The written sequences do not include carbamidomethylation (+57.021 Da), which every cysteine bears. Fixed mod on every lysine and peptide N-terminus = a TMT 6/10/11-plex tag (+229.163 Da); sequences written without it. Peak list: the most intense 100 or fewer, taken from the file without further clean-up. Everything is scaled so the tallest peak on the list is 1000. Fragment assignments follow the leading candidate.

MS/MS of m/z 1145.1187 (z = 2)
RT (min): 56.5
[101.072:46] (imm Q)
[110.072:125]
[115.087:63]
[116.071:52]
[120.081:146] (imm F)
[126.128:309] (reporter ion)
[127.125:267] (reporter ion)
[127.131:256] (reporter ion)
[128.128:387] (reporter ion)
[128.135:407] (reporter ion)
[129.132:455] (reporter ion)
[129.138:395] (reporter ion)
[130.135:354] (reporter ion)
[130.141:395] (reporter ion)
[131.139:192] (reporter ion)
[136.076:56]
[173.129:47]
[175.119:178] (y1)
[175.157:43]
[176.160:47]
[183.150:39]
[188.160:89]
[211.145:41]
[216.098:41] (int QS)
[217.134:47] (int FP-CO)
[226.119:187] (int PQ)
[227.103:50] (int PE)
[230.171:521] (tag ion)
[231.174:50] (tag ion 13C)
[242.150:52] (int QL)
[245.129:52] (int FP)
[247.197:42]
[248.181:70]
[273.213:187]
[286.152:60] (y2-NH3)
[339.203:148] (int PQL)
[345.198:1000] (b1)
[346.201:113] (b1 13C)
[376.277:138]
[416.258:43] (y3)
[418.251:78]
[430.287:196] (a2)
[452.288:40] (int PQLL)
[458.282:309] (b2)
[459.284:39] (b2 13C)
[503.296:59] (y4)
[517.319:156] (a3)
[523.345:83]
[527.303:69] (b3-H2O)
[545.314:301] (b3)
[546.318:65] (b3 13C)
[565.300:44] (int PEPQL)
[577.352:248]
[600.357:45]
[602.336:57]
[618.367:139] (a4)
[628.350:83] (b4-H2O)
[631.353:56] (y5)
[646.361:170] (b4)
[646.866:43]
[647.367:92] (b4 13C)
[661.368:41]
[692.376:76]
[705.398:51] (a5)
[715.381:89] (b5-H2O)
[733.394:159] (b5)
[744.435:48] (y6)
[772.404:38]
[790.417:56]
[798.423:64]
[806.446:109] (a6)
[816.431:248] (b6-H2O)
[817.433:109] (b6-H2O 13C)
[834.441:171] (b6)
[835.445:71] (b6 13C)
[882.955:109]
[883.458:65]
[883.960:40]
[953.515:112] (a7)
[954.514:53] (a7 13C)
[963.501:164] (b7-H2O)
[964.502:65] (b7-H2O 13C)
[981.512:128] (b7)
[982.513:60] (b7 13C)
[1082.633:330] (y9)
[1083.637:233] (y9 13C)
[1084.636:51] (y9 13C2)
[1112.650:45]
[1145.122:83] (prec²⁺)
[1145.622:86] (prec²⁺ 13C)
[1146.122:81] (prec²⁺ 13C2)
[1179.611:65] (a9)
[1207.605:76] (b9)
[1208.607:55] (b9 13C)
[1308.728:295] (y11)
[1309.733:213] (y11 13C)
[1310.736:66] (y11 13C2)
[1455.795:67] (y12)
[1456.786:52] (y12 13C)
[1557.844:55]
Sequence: DLSTSTFPEPQLLQSIQR
Confidence: 99%
Monoisotopic mass: 2288.2215 Da; Precursor mass error: +0.6 ppm; Backbone bonds with an ion: 13 of 17

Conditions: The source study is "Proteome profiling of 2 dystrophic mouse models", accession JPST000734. The sample analysed here came from Mus musculus. Sample conditions: strain: C57BL/6 background; material: tibialis anterior muscle; health: mixed: healthy and Duchenne muscular dystrophy models; multiplexed genotypes: wild type, mdx, mdx52 (3 mice each); fraction: IEF fraction 32. The digest was prepared with trypsin. How were the spectra acquired? On Q Exactive, using HCD.